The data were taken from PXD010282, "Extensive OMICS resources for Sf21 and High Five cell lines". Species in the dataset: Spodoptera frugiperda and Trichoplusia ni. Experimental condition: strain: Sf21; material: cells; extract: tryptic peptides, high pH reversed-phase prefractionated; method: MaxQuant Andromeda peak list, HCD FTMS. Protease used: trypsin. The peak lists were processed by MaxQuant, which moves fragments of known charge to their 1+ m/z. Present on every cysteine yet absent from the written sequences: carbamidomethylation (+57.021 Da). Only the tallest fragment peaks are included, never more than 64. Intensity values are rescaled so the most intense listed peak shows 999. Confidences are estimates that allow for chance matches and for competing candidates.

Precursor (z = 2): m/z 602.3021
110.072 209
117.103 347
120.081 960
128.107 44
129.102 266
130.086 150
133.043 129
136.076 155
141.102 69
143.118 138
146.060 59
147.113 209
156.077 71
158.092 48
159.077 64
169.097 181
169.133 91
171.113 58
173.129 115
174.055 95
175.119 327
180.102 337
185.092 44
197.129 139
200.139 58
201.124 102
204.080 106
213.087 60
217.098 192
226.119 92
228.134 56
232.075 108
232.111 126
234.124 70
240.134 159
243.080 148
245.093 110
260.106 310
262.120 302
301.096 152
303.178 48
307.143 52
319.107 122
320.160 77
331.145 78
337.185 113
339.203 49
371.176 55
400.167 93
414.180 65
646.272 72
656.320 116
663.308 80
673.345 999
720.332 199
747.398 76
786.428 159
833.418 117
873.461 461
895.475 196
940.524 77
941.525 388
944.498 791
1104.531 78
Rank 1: VCASLPCLQR
Confidence in the match: 0.99
Modifications: only the fixed ones
Chemical formula: C49H86N16O15S2
Monoisotopic mass: 1202.5900 Da
Share of listed intensity explained: 37%
Backbone bonds with an ion: 7 of 9
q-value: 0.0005
Neutral mass: 1202.590 Da
Stretches of unproven order: P6-L8
Fragment ions: 133.043 C(cam) immonium; 158.092 y(1)-NH3; 175.119 y(1); 232.111 a(2); 260.106 b(2); 301.096 int(CAS-H2O); 303.178 y(2); 319.107 int(CAS); 331.145 b(3); 371.176 int(LPC); 400.167 b(4)-H2O; 656.320 y(5)-NH3; 673.345 y(5); 786.428 y(6); 873.461 y(7); 944.498 y(8); 1104.531 y(9)